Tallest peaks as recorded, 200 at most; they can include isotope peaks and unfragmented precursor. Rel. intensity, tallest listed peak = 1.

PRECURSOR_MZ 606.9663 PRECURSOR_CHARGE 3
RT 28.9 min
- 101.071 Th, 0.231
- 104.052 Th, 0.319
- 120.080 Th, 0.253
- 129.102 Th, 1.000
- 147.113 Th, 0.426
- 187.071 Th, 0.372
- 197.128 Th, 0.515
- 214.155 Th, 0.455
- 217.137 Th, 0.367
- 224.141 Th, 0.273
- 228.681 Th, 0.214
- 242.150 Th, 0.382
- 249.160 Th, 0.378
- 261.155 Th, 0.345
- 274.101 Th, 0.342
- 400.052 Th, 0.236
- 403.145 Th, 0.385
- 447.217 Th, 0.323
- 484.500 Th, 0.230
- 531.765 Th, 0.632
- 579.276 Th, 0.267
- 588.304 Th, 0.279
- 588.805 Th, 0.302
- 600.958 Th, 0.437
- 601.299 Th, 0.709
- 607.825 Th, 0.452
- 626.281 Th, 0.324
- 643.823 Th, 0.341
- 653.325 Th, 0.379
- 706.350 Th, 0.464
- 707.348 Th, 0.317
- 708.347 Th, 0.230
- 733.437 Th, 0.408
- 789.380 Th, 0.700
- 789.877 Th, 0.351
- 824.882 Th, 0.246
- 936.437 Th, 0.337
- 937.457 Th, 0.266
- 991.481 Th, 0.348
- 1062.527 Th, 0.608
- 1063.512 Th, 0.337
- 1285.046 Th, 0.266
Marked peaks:
129.102	y1-H2O
601.299	prec-NH3+++
789.380	y15++
531.765	y10++
1062.527	y10
706.350	y6
214.155	a2
600.958	prec-H2O+++
147.113	y1
403.145	internal SGEE
242.150	b2
187.071	internal GE
789.877	y15++ isotope
991.481	y9
261.155	y2
274.101	internal SGE
643.823	y12-H2O++
626.281	b6-H2O
447.217	y4
104.052	immonium M
707.348	y6 isotope
588.805	y11++ isotope
588.304	y11++
224.141	b2-H2O
101.071	a1
708.347	y6 2nd isotope
Sequence: QLSGEEIADAVMKGENK
Match confidence: 99%
Elemental formula: C75H127N21O29S
Share of listed intensity explained: 68%
Source protein: 2-oxoacid:acceptor oxidoreductase subunit alpha (CPZ25_016880, A0A4P9CBB2)
Residues: 541-557
Taxon: Eubacterium maltosivorans
Measured neutral mass: 1817.877 Da

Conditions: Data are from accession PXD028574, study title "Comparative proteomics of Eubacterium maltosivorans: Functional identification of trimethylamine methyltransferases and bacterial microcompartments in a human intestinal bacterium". Derived from Eubacterium maltosivorans. Sample details: material: cells; medium: basal medium with 2.5 g/L peptone and 2.5 g/L yeast extract; time: late exponential phase. Proteins were cut into peptides with trypsin. Acquisition: HCD on Orbitrap Exploris 480.